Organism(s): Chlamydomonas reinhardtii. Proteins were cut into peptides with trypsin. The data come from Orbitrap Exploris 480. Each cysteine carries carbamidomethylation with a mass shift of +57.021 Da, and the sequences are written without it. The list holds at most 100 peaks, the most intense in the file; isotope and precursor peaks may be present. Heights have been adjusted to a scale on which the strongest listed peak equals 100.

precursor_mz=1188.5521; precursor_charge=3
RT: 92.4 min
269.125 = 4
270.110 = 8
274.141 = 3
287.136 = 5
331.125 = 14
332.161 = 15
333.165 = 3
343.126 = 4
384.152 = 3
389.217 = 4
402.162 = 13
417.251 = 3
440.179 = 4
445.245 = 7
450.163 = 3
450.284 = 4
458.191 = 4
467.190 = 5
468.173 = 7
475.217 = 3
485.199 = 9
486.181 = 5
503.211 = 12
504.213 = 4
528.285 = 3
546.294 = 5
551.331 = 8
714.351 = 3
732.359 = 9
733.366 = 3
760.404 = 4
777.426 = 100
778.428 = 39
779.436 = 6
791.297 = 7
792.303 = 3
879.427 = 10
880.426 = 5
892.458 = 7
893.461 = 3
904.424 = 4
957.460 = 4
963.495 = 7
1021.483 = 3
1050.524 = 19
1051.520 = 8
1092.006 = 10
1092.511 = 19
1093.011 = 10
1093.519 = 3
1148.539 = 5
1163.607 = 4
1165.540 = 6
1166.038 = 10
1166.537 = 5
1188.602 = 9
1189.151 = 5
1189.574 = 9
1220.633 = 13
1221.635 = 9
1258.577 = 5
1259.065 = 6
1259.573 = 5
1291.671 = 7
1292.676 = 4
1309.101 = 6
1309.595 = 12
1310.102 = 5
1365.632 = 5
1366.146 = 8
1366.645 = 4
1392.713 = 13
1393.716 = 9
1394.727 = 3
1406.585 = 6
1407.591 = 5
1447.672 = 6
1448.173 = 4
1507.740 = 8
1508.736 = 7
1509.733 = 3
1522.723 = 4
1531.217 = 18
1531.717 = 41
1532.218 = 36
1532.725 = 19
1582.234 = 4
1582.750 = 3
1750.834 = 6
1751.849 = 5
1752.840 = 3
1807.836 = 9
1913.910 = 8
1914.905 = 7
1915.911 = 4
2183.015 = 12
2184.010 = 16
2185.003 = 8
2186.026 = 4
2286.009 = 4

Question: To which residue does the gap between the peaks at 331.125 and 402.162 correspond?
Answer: Here the gap is 71.037, a match for alanine (A) with its residue mass of 71.037.

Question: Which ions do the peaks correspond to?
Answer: 450.284 (y3 +FKR); 551.331 (y4 +T); 777.426 (y6 +PE); 389.217 (y6++); 892.458 (y7 +D); 963.495 (y8 +A); 1050.524 (y9 +S); 1163.607 (y10 +L); 1220.633 (y11 +G); 1291.671 (y12 +A); 1392.713 (y13 +T); 1507.740 (y14 +D); 1750.834 (y16 +GW); 1913.910 (y17 +Y); 957.460 (y17++); 2183.015 (y20 +PGD); 1092.006 (y20++); 1165.540 (y21++ +F); 1258.577 (y23++ +GE); 1309.101 (y24++ +T); 1365.632 (y25++ +L); 1531.217 (y28++ +PAY); 331.125 (b3 +SEN); 402.162 (b4 +A); 503.211 (b5 +T); 760.404 (y6-NH3); 1522.723 (y28-NH3++); 384.152 (b4-H2O); 485.199 (b5-H2O); 486.181 (b5-NH3); 475.217 (a5); 269.125 (internal-NAT-H2O); 270.110 (internal-PGD); 287.136 (internal-NAT); 332.161 (internal-PAY); 445.245 (internal-PAYL); 546.294 (internal-PAYLT); 333.165 (internal-PAY isotope); 504.213 (b5 isotope); 778.428 (y6 isotope); 779.436 (y6 2nd isotope); 893.461 (y7 isotope); 1051.520 (y9 isotope); 1092.511 (y20++ isotope); 1093.011 (y20++ 2nd isotope); 1093.519 (y20++ 3rd isotope); 1166.038 (y21++ isotope); 1166.537 (y21++ 2nd isotope); 1221.635 (y11 isotope); 1292.676 (y12 isotope); 1309.595 (y24++ isotope); 1310.102 (y24++ 2nd isotope); 1393.716 (y13 isotope); 1394.727 (y13 2nd isotope); 1508.736 (y14 isotope); 1509.733 (y14 2nd isotope); 1531.717 (y28++ isotope); 1532.218 (y28++ 2nd isotope); 1532.725 (y28++ 3rd isotope); 1751.849 (y16 isotope); 1752.840 (y16 2nd isotope); 1914.905 (y17 isotope); 1915.911 (y17 2nd isotope); 2184.010 (y20 isotope); 2185.003 (y20 2nd isotope)

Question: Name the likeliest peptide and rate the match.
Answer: SENATPAYLTGEFPGDYGWDTAGLSADPETFKR - firm, 99%